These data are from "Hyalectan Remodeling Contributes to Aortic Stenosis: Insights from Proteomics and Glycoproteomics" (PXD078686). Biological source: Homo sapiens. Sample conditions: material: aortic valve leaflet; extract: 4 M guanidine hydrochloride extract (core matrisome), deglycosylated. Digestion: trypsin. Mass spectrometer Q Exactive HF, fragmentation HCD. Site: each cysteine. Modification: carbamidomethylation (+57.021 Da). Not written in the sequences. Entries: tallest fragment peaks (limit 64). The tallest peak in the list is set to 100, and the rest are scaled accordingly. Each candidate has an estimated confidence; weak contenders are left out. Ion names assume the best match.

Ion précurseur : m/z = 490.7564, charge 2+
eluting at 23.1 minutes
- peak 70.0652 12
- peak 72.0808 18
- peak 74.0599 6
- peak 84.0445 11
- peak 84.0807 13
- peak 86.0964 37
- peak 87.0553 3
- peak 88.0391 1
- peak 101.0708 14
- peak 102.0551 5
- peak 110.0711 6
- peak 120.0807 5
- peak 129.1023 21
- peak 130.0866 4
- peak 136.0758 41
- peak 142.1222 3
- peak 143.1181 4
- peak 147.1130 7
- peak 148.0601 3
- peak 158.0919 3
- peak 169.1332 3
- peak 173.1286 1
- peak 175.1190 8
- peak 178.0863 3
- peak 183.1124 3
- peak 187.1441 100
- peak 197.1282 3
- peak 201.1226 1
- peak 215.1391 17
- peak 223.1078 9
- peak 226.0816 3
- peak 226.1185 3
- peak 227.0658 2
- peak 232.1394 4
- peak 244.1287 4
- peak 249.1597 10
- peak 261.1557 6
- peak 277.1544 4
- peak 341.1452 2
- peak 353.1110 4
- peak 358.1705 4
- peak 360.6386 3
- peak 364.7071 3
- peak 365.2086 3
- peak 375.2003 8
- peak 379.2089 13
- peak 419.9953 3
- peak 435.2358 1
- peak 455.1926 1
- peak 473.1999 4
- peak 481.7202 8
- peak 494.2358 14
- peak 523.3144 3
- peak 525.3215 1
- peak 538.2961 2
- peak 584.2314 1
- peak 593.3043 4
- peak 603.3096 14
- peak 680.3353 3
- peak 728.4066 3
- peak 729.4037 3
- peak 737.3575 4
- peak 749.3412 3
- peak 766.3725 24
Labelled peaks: 187.1441 -> a2; 136.0758 -> Y immonium; 86.0964 -> L/I immonium; 766.3725 -> y6; 129.1023 -> y1-H2O; 215.1391 -> b2; 603.3096 -> y5; 84.0807 -> K-NH3 immonium; 249.1597 -> int LY-CO; 375.2003 -> y3; 147.1130 -> y1; 74.0599 -> a1; 261.1557 -> y2; 130.0866 -> y1-NH3; 244.1287 -> y2-NH3; 358.1705 -> y3-NH3; 473.1999 -> y4-NH3; 277.1544 -> int LY; 749.3412 -> y6-NH3; 197.1282 -> b2-H2O; 87.0553 -> N immonium; 88.0391 -> D immonium
What it could be:
1. TLYLDNNK, probability 99%
Mods: none
Formula: C43H69N11O15
Intensity explained: 62%
Backbone bonds with an ion: 5 of 7
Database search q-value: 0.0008
Measured neutral mass: 979.498 Da
Order not shown by the fragments: T1-L2, L4-D5